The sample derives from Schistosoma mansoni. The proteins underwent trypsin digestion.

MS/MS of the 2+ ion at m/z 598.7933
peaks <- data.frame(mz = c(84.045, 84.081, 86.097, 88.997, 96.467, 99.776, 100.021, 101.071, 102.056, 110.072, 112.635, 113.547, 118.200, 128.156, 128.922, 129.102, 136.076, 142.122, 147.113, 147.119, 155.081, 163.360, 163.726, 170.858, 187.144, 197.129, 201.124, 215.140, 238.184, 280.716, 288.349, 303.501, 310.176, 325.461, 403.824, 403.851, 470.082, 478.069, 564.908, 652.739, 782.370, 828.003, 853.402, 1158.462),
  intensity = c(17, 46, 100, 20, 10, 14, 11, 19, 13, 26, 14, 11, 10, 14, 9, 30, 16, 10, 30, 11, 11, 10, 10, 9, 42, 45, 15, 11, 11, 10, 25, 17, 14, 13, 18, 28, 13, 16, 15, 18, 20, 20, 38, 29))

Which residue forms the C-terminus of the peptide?
That is lysine (K).

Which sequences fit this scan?
1) LTEASEQQYK [0.99]

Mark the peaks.
147.11: y1+
310.18: y2+
782.37: y6+
853.40: y7+
215.14: b2+
129.10: y1-H2O+
197.13: b2-H2O+
187.14: a2+
84.05: immonium E-H2O
84.08: immonium K-NH3
86.10: immonium L/I
101.07: immonium Q
102.06: immonium E
136.08: immonium Y

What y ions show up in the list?
y1, y2, y6 and y7.

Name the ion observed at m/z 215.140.
That peak, m/z 215.140, is b2+: the first 2 residues (LT), charge 1+.